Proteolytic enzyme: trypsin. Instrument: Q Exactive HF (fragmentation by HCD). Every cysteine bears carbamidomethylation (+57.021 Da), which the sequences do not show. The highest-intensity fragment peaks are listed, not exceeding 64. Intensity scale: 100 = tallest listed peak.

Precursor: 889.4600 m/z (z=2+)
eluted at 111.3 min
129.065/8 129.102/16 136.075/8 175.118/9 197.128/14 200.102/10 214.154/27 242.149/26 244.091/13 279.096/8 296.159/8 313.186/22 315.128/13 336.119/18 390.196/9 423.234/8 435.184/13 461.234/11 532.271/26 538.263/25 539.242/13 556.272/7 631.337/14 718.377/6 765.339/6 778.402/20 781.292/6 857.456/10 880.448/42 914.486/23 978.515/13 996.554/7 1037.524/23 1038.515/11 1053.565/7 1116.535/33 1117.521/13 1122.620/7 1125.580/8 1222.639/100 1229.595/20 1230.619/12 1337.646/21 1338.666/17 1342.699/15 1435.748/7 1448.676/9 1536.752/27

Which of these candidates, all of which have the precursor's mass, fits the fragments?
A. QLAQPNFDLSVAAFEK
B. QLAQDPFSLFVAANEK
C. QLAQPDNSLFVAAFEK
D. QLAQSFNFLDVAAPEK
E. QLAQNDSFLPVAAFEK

B
The b and y ion matches total 3 for A, 12 for B, 4 for C, 3 for D and 3 for E.

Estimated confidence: 99%
Fragment ions: 1222.639 (y11), 880.448 (precursor-H2O 2+), 214.154 (a2), 1536.752 (y14), 532.271 (y5), 242.149 (b2), 538.263 (b5-H2O), 313.186 (b3), 1337.646 (y12), 778.402 (y7), 1229.595 (b11-NH3), 129.102 (y1-H2O), 631.337 (y6), 539.242 (b5-NH3), 978.515 (y9), 244.091 (QD internal), 315.128 (AQD internal), 461.234 (y4), 200.102 (AQ internal), 390.196 (y3), 423.234 (b4-H2O), 1125.580 (y10), 296.159 (b3-NH3), 556.272 (b5)